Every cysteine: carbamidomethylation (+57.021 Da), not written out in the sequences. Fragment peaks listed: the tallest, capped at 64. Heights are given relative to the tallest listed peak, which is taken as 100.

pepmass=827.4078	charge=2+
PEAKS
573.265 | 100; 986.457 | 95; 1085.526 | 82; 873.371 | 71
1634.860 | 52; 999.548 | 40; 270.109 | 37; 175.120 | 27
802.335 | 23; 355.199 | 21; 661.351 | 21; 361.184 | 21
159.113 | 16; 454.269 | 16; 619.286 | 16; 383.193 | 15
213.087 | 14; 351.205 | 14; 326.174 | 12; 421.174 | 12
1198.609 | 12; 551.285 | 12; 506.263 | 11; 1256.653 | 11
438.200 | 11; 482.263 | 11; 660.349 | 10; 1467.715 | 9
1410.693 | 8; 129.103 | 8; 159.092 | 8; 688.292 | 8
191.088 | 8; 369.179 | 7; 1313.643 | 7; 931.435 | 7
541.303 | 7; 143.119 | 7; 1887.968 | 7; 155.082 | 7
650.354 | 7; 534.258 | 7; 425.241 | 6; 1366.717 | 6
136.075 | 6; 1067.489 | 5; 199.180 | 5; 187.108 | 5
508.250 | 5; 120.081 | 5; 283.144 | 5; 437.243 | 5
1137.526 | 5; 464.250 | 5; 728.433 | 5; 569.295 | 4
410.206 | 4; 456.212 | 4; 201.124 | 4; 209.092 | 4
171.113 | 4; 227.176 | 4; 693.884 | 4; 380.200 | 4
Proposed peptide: SVGPDIVIANDPDADR
Confidence: 99%
Modifications: none | Molecular formula: C69H112N20O27 | Error: +0.3 ppm | Backbone bonds with an ion: 12 of 15 | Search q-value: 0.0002 | From protein: Phosphomannomutase (SRIMR7_14780, A0ABY3Z1I0) | Protein's organism: Streptomyces rimosus | Measured neutral mass: 1652.801 Da | Order taken from the database: S1-V2, P12-D13, A14-D15
Peak assignments: 155.082 = internal GP | 159.113 = a2+ | 175.120 = y1+ | 187.108 = b2+ | 213.087 = internal PD | 270.109 = internal GPD | 326.174 = internal PDI | 361.184 = y3+ | 369.179 = internal VGPD | 383.193 = internal GPDI | 425.241 = internal PDIV | 438.200 = b5-H2O+ | 456.212 = b5+ | 534.258 = y10-H2O++ | 541.303 = a6+ | 551.285 = b6-H2O+ | 569.295 = b6+ | 573.265 = y5+ | 650.354 = b7-H2O+ | 688.292 = y6+ | 802.335 = y7+ | 873.371 = y8+ | 986.457 = y9+ | 1085.526 = y10+ | 1198.609 = y11+ | 1313.643 = y12+ | 1410.693 = y13+ | 1467.715 = y14+

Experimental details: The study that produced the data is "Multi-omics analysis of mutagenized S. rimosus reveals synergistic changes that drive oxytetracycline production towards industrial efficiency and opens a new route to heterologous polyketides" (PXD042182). The sample originates from Streptomyces rimosus subsp. rimosus. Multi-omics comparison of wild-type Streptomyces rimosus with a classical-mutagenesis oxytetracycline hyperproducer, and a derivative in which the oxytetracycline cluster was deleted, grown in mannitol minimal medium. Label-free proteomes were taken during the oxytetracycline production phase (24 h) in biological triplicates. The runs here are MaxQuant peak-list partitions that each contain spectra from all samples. Sample details: material: cells. For digestion, trypsin was used. Mass spectrometer used: Q Exactive HF. The software merged each recognised isotope cluster into one peak at charge 1.